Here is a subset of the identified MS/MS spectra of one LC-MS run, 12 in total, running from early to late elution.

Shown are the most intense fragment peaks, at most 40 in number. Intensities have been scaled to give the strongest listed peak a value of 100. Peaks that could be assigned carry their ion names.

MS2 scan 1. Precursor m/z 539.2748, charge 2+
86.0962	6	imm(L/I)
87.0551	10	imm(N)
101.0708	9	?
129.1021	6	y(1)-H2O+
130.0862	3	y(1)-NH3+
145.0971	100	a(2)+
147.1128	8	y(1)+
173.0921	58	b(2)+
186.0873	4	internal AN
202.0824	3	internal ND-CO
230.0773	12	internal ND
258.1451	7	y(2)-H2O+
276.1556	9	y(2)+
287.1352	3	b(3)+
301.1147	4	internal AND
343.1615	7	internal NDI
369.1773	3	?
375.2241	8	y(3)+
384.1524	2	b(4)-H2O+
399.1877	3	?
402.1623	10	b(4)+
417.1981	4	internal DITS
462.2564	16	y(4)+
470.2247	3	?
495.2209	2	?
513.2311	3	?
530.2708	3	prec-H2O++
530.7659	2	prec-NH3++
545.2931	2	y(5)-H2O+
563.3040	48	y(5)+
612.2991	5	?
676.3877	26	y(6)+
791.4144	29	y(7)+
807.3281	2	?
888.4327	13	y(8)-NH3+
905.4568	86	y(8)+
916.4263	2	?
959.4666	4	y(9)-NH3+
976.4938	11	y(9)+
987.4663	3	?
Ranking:
1. TANDITSVEK, probability 99%
Mods: none; Theoretical neutral mass: 1076.5350 Da; Matched intensity: 93%; Residues the ladder does not order: none

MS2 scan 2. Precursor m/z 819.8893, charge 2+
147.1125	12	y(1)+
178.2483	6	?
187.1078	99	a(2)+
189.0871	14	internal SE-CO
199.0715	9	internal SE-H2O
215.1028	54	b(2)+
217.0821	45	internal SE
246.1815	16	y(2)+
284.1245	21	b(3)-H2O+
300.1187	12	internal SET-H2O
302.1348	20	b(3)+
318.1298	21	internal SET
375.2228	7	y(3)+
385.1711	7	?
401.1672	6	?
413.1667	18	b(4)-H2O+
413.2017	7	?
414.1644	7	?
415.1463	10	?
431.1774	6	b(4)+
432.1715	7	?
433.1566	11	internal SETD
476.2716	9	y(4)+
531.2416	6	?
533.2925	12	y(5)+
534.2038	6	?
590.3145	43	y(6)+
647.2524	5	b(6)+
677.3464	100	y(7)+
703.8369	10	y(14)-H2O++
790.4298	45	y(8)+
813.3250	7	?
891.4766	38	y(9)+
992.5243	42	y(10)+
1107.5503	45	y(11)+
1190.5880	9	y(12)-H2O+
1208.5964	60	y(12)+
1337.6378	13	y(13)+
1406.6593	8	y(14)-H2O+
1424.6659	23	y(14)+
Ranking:
1. DVSETDTTISGGTEVK, probability 99%
Mods: none; Theoretical neutral mass: 1637.7632 Da; Matched intensity: 92%; Residues the ladder does not order: D1-V2

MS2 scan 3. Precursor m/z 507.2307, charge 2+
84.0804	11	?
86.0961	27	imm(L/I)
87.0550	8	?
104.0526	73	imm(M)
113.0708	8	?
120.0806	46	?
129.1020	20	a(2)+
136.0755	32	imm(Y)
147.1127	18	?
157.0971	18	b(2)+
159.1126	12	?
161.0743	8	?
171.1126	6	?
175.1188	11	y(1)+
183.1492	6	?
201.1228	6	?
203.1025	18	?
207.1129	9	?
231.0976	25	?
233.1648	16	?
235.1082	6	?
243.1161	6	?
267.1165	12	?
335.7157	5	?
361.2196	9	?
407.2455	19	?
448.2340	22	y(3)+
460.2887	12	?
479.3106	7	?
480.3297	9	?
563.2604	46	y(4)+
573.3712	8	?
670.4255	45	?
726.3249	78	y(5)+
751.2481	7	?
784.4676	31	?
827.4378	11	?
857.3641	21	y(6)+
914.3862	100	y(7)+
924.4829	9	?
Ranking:
1. VGMYDC(+57.02)LR, probability 99%
Mods: carbamidomethylation on C6; Theoretical neutral mass: 1012.4470 Da; Matched intensity: 54%; Residues the ladder does not order: C6-L7

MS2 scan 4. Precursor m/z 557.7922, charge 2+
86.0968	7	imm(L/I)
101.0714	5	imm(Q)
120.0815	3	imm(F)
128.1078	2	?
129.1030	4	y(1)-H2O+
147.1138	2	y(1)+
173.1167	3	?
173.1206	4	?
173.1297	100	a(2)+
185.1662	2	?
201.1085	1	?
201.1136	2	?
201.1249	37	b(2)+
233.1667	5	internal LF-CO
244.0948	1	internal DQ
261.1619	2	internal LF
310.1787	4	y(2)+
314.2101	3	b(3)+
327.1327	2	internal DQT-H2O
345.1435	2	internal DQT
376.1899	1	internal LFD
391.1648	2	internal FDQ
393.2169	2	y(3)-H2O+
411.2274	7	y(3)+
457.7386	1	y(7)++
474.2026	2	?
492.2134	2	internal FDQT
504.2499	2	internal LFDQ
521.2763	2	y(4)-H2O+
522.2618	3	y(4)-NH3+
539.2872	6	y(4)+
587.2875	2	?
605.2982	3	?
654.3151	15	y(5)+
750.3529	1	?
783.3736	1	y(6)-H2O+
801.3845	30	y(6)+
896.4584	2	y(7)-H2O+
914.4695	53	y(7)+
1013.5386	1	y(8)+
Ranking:
1. TVLFDQTYK, probability 99%
Mods: none; Theoretical neutral mass: 1113.5706 Da; Matched intensity: 94%; Residues the ladder does not order: none

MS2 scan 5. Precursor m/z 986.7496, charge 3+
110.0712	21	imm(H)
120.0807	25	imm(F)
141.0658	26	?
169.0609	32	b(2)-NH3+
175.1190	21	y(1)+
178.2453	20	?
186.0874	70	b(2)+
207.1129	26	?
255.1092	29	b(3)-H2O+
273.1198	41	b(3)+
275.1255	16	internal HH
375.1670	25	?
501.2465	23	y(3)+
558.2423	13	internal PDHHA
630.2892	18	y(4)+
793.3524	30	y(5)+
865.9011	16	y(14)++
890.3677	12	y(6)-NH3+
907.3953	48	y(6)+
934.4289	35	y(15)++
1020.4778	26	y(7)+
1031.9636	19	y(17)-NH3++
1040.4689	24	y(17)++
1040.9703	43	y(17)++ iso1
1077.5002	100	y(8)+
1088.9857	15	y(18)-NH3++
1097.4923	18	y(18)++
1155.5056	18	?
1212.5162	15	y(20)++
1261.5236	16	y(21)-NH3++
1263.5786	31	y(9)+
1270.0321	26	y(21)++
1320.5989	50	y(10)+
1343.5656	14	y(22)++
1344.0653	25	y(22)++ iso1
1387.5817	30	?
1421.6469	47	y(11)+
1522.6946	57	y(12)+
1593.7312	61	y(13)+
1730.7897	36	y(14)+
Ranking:
1. ANSFDDDNPDHHATTGWGLNYEYYR, probability 99%
Mods: none; Theoretical neutral mass: 2957.2277 Da; Matched intensity: 88%; Residues the ladder does not order: A1-N2, P9-D10

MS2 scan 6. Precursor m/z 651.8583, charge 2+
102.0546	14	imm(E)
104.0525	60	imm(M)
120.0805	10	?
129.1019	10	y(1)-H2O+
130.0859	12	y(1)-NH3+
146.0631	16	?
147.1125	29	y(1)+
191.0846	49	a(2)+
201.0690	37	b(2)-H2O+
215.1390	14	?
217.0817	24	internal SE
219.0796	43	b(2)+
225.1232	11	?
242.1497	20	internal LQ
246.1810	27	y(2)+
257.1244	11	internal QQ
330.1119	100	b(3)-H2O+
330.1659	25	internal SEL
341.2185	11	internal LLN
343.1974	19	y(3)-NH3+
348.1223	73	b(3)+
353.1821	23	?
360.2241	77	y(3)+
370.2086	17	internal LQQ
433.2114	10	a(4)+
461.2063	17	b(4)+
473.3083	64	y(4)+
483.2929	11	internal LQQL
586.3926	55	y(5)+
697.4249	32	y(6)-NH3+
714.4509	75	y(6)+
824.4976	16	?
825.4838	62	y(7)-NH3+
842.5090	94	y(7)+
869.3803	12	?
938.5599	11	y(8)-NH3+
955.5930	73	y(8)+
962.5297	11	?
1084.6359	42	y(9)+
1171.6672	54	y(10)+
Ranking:
1. MSELQQLLNVK, probability 99%
Mods: none; Theoretical neutral mass: 1301.7013 Da; Matched intensity: 92%; Residues the ladder does not order: none

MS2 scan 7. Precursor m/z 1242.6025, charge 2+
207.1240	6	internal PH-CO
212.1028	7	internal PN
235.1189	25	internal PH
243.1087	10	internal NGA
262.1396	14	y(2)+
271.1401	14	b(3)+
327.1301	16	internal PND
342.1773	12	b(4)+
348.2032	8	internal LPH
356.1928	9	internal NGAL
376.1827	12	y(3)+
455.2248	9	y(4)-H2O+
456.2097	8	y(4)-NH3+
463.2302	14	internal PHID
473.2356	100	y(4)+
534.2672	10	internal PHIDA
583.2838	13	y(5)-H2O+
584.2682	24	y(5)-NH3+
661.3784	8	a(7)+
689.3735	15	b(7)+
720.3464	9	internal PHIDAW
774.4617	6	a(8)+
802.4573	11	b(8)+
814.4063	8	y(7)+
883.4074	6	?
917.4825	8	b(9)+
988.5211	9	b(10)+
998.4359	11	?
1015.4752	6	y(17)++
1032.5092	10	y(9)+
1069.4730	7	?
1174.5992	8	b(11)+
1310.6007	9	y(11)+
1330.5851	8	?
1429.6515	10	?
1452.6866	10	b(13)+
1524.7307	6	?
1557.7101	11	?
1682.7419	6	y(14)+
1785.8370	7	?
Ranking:
1. VNGALPHIDAWYDAFNVQPNDK, probability 99%
Mods: none; Theoretical neutral mass: 2483.1870 Da; Matched intensity: 87%; Residues the ladder does not order: V1-G3, P6-H7, Y12-D13, A14-F15, N16-Q18, D21-K22

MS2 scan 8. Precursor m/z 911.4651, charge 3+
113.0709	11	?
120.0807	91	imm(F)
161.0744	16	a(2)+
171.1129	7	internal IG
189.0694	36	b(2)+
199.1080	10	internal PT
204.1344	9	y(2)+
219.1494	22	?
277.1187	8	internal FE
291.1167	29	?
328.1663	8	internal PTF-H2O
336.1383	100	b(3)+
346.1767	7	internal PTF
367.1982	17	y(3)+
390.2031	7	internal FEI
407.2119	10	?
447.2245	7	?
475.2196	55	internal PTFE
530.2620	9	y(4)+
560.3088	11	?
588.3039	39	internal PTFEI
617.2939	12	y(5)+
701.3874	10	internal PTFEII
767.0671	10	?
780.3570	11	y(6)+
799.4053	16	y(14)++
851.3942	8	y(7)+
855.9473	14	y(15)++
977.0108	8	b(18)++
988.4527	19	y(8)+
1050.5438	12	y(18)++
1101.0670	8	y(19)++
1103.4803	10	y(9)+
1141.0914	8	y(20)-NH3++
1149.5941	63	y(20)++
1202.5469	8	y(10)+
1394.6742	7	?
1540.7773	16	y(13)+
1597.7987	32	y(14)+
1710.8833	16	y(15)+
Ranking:
1. GMFVPTFEIIGPIKVDHAYSYYGK, probability 99%
Mods: none; Theoretical neutral mass: 2731.3720 Da; Matched intensity: 87%; Residues the ladder does not order: G1-M2, F7-I9, P12-K14, G23-K24

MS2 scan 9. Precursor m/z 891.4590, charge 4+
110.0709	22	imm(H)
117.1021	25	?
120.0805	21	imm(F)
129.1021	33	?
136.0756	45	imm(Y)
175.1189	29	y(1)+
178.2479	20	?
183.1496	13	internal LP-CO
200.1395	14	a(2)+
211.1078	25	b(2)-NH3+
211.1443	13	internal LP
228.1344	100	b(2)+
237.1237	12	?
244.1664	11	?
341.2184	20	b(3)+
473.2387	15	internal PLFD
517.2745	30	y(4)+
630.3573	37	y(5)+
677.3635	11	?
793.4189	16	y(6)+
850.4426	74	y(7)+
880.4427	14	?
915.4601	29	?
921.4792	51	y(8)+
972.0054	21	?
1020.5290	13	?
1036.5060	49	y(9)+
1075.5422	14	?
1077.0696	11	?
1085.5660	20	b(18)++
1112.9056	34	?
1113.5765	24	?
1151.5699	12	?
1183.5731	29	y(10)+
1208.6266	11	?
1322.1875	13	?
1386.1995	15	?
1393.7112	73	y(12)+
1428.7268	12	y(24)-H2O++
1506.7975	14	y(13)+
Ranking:
1. VQLAYNENLKDLLHHHMLPLFDAGYINIDR, probability 90%
Mods: none; Theoretical neutral mass: 3561.8191 Da; Matched intensity: 69%; Residues the ladder does not order: V1-Q2, A4-M17, P19-L20, N27-D29

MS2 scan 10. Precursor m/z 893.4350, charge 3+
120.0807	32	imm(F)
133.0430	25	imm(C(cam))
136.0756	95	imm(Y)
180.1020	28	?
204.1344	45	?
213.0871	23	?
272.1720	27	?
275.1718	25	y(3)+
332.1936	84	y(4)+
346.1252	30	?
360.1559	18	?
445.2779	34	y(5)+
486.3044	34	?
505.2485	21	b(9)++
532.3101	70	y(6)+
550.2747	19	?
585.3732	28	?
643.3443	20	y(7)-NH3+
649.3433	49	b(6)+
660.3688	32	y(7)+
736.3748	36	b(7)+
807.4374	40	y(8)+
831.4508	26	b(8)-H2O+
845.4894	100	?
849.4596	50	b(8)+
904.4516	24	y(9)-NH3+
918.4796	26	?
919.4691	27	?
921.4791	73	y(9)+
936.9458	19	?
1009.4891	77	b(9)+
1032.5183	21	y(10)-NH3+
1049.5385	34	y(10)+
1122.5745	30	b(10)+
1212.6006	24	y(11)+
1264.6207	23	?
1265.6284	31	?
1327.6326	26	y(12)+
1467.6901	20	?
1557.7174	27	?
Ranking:
1. VGQHNISLC(+57.02)ITQDYQNFQSLGGAK, probability 99%
Mods: carbamidomethylation on C9; Theoretical neutral mass: 2677.2918 Da; Matched intensity: 64%; Residues the ladder does not order: V1-I6, T11-Q12, G22-K24

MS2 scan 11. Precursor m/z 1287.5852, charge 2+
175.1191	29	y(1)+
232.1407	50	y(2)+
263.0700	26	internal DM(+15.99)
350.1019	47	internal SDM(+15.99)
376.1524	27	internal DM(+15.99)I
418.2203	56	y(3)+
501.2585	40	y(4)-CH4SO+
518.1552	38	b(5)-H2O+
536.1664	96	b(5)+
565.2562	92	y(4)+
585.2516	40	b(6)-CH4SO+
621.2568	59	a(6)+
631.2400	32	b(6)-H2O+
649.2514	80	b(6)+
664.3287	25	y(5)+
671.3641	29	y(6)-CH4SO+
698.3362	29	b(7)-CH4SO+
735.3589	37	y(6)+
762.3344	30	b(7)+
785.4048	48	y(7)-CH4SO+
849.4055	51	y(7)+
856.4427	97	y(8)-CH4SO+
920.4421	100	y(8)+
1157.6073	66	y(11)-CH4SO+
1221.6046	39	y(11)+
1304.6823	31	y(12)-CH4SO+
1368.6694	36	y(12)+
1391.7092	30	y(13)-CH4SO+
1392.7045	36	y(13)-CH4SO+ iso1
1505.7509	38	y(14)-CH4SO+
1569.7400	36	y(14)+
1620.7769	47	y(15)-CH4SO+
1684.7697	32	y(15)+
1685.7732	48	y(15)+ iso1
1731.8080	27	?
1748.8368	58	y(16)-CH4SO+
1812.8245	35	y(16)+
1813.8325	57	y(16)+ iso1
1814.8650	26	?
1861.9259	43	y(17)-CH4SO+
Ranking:
1. DASDM(+15.99)IIQDNSFSTIANAVM(+15.99)WGR, probability 99%
Mods: oxidation on M5 and oxidation on M20; Theoretical neutral mass: 2573.1526 Da; Matched intensity: 97%; Residues the ladder does not order: D1-M5, N10-S11, S13-I15

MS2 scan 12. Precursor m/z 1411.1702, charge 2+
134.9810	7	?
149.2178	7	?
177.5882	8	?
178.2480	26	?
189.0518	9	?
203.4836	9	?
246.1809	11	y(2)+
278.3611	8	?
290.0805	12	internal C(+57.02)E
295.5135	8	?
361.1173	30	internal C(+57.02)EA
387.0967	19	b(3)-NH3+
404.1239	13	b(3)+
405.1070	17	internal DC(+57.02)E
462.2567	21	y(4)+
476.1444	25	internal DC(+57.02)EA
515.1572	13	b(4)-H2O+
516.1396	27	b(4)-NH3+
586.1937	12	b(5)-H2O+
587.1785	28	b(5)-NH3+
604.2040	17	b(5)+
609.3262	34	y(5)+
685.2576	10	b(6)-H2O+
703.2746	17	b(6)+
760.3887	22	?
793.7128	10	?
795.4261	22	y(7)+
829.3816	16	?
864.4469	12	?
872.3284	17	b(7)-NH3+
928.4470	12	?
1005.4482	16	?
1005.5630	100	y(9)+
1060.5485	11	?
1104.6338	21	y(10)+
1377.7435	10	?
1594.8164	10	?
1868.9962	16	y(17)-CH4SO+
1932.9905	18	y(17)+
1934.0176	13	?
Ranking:
1. QDC(+57.02)EAVWPIENM(+15.99)LDVPISVFTDVK, probability 90%
Mods: carbamidomethylation on C3 and oxidation on M12; Theoretical neutral mass: 2820.3350 Da; Matched intensity: 70%; Residues the ladder does not order: Q1-C3, E4-A5, P8-D14, P16-I17, S18-V19, T21-D22, V23-K24

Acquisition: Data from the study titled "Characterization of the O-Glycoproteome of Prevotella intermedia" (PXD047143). Organism of origin: Prevotella intermedia ATCC 25611 = DSM 20706. The sample: strain: ATCC 25611. enzyme=trypsin. The instrument used was Orbitrap Fusion Lumos.